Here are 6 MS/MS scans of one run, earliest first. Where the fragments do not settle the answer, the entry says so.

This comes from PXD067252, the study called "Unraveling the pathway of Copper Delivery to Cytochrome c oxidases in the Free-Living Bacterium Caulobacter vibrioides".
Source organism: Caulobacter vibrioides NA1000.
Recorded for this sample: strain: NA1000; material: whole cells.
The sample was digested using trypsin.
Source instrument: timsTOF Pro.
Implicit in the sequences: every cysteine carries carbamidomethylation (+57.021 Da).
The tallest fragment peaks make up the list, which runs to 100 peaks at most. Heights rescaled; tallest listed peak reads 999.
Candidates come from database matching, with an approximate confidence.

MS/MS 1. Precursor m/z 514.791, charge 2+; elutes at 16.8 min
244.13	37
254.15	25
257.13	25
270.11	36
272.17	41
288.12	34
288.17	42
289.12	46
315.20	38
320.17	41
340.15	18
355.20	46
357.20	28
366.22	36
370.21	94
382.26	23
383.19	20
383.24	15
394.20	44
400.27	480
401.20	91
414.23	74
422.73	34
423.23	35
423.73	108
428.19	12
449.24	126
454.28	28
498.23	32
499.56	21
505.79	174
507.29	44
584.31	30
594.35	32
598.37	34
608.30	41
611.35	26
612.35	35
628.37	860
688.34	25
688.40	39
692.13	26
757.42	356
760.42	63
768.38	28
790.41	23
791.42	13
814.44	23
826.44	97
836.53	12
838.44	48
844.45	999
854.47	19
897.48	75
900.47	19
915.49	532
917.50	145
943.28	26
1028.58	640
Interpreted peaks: 272.17 = y2; 400.27 = y3; 628.37 = y5; 844.45 = y7; 422.73 = y7++; 915.49 = y8; 401.20 = b4; 757.42 = b7; 854.47 = b8; 382.26 = y3-H2O; 383.24 = y3-NH3; 611.35 = y5-NH3; 826.44 = y7-H2O; 897.48 = y8-H2O; 449.24 = y8-H2O++; 254.15 = b3-H2O; 383.19 = b4-H2O; 370.21 = b7-H2O++; 505.79 = precursor-H2O++; 1028.58 = precursor; 423.23 = y7++ isotope
Proposed sequence: IASELDKPR (confidence 99%)
Cleavages seen: 6 of 8

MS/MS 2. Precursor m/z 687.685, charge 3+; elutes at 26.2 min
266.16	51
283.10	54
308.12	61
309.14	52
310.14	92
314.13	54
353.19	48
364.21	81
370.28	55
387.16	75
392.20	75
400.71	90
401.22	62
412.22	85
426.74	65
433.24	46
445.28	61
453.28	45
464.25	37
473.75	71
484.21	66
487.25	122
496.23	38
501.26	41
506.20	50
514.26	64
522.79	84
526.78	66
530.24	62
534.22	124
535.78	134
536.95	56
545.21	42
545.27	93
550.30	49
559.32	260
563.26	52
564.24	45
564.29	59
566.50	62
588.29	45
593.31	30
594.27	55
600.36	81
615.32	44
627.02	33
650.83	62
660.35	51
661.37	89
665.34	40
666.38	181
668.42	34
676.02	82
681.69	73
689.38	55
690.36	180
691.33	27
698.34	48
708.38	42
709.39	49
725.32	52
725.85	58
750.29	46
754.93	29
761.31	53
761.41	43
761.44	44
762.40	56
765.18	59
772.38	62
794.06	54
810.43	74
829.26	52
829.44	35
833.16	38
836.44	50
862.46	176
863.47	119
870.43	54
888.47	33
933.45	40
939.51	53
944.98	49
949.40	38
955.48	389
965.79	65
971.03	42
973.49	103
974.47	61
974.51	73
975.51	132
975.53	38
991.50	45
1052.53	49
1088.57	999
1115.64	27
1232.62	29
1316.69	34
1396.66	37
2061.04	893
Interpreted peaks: 445.28 = y4; 559.32 = y6; 761.41 = y8; 862.46 = y9; 991.50 = y10; 1088.57 = y11; 588.29 = y12++; 1232.62 = y13; 698.34 = y14++; 266.16 = b2; 666.38 = b6; 829.44 = b7; 973.49 = b9; 487.25 = b9++; 535.78 = b10++; 650.83 = b12++; 974.47 = y10-NH3; 955.48 = b9-H2O; 1052.53 = b10-H2O; 526.78 = b10-H2O++; 681.69 = precursor-H2O+++; 2061.04 = precursor; 308.12 = internal-YGS; 401.22 = internal-IGVM; 530.24 = internal-PETTT
Proposed sequence: HKIGVMYGSPETTTGGNALK (confidence 99%)
Cleavages seen: 10 of 19

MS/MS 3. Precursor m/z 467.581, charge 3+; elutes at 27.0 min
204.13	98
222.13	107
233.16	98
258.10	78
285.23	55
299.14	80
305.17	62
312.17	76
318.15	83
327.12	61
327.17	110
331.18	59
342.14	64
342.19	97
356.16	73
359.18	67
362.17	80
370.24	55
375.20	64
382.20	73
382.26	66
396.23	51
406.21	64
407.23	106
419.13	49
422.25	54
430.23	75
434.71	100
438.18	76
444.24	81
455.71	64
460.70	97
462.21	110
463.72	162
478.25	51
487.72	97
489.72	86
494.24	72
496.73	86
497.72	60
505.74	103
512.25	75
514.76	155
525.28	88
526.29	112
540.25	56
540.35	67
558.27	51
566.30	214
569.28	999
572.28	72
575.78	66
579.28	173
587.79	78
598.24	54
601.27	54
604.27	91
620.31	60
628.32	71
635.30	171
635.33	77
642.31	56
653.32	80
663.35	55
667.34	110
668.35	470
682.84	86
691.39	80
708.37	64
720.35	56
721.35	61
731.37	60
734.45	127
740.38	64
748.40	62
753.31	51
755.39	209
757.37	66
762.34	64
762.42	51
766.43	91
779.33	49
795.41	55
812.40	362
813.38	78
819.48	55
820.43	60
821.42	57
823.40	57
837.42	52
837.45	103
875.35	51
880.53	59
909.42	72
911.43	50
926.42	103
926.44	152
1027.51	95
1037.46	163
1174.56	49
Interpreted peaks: 375.20 = y3; 512.25 = y4; 569.28 = y5; 668.35 = y6; 755.39 = y7; 812.40 = y8; 926.44 = y9; 463.72 = y9++; 1027.51 = y10; 1174.56 = y11; 587.79 = y11++; 494.24 = y4-H2O; 909.42 = y9-NH3; 505.74 = y10-NH3++; 579.28 = y11-NH3++; 635.33 = y12-H2O++
Proposed sequence: LIFTNGSVGHAER (confidence 99%)
Cleavages seen: 9 of 12

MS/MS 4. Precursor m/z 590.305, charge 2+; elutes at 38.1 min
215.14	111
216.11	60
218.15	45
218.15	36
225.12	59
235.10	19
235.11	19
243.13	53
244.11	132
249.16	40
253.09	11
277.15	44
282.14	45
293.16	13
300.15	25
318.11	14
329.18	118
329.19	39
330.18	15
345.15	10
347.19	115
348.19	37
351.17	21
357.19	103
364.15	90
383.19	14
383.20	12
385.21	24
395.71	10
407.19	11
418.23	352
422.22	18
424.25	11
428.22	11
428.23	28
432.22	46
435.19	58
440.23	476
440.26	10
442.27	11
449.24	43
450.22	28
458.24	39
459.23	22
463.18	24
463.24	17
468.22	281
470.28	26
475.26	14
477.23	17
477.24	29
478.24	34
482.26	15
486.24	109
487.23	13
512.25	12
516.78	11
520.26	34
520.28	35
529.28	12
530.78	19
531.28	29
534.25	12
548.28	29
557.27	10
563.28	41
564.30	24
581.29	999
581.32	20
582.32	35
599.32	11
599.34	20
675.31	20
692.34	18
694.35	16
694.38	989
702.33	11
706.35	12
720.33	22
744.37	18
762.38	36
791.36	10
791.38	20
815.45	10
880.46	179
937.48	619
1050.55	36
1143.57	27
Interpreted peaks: 218.15 = y2; 347.19 = y3; 418.23 = y4; 581.29 = y5; 694.38 = y6; 880.46 = y7; 937.48 = y8; 1050.55 = y9; 243.13 = b2; 300.15 = b3; 486.24 = b4; 599.32 = b5; 762.38 = b6; 329.18 = y3-H2O; 563.28 = y5-H2O; 432.22 = y7-NH3++; 516.78 = y9-H2O++; 225.12 = b2-H2O; 282.14 = b3-H2O; 468.22 = b4-H2O; 581.32 = b5-H2O; 744.37 = b6-H2O; 215.14 = a2; 458.24 = a4; 216.11 = internal-GW-CO; 235.11 = internal-YA; 244.11 = internal-GW; 249.16 = internal-LY-CO; 277.15 = internal-LY; 348.19 = internal-LYA; 357.19 = internal-LGW; 364.15 = internal-YAE; 435.19 = internal-YAEA; 463.24 = internal-WLY; 470.28 = internal-LGWL; 520.26 = internal-GWLY
Proposed sequence: ELGWLYAEAK (confidence 99%)
Cleavages seen: 8 of 9

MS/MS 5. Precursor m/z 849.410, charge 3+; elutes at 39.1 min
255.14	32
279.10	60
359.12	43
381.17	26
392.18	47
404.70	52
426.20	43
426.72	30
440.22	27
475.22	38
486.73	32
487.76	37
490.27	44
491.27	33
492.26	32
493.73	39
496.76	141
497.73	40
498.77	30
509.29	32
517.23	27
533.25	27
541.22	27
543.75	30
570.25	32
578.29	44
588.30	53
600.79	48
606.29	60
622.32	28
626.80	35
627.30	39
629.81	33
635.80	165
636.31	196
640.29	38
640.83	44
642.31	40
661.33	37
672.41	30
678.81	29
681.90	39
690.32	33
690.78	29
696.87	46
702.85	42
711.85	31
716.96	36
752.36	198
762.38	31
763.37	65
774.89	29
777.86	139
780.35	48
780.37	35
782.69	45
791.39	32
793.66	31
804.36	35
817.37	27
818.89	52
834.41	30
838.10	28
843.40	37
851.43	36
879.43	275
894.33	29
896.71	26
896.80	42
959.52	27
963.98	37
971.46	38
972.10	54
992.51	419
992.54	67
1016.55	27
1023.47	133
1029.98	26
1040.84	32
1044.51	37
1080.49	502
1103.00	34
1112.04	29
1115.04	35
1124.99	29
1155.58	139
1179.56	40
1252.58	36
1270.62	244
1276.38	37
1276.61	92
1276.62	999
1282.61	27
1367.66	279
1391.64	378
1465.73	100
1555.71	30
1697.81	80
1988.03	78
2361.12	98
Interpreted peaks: 490.27 = y4; 752.36 = y6; 851.43 = y7; 1023.47 = y9; 1080.49 = y10; 1179.56 = y11; 1276.62 = y12; 1391.64 = y13; 777.86 = y14++; 834.41 = y15++; 780.37 = b9; 879.43 = b10; 440.22 = b10++; 992.51 = b11; 496.76 = b11++; 1155.58 = b12; 578.29 = b12++; 1270.62 = b13; 635.80 = b13++; 1367.66 = b14; 762.38 = b16++; 971.46 = b20++; 475.22 = y8-NH3++; 629.81 = y12-H2O++; 487.76 = b11-H2O++; 1252.58 = b13-H2O; 626.80 = b13-H2O++; 843.40 = precursor-H2O+++; 279.10 = internal-YD; 426.20 = internal-PVGGD; 627.30 = b13-H2O++ isotope; 636.31 = b13++ isotope
Proposed sequence: AITGGHGADVIYDPVGGDVFDESVR (confidence 99%)
Cleavages seen: 12 of 24

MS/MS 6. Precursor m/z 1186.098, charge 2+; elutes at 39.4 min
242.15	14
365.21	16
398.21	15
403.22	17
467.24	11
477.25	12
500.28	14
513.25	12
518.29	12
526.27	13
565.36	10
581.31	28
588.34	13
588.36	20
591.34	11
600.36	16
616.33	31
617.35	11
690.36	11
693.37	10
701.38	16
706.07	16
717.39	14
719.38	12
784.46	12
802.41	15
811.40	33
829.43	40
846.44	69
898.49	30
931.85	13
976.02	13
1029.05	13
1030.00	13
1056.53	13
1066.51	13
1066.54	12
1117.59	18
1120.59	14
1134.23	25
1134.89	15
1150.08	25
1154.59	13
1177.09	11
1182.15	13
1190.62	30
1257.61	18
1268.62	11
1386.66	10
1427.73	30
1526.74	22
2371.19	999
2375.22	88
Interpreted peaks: 581.31 = y5; 1030.00 = y20++; 242.15 = b2; 717.39 = b7; 846.44 = b8; 477.25 = y4-NH3; 1056.53 = y21-H2O++; 1154.59 = b12-H2O; 1177.09 = precursor-H2O++; 2371.19 = precursor
Proposed sequence: LQAFGVTEPTAGTDTTSISTFAR (confidence 60%)